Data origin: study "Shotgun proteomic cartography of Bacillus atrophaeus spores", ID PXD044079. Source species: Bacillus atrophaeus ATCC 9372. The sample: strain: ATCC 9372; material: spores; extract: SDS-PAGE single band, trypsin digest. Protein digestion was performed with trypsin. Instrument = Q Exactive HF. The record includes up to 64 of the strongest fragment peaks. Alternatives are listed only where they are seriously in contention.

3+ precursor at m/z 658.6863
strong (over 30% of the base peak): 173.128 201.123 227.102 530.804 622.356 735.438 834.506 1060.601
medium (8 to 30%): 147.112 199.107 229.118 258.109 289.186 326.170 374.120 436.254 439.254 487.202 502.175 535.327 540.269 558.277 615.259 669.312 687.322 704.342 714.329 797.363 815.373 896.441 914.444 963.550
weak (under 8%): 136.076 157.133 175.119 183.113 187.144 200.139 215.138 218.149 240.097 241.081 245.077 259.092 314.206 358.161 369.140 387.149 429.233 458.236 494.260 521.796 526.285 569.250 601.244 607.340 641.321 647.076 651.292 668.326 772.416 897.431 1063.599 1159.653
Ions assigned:
y1 147.112
a2 173.128
b2-H2O 183.113
int(PE-CO) 199.107
y2-H2O 200.139
b2 201.123
y2 218.149
int(PE) 227.102
int(LD) 229.118
int(EQ-H2O) 240.097
int(EE-H2O) 241.081
int(DE) 245.077
int(EQ) 258.109
int(EE) 259.092
y3 289.186
b3 314.206
int(VPE) 326.170
int(LDE) 358.161
int(EEQ-H2O) 369.140
int(DEE) 374.120
int(EEQ) 387.149
b4 429.233
y4 436.254
int(PEVL) 439.254
int(LDEE) 487.202
int(DEEQ) 502.175
y10-H2O^2 521.796
int(PEVLS) 526.285
y10^2 530.804
y5 535.327
b5-H2O 540.269
b5 558.277
y6 622.356
b6-H2O 669.312
b6 687.322
y7 735.438
b7-H2O 797.363
b7 815.373
y8 834.506
b8-H2O 896.441
b8 914.444
y9 963.550
y10 1060.601
Best candidate: TVLDEEQVPEVLSVFAAK (prob. 0.99)
PTMs: none
Formula: C89H144N20O30
Precursor mass error: +0.7 ppm
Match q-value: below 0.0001
Source protein: Glutamate--tRNA ligase (gltX, A0ABN3ZL38)
Organism: Bacillus atrophaeus
Observed mass: 1973.037 Da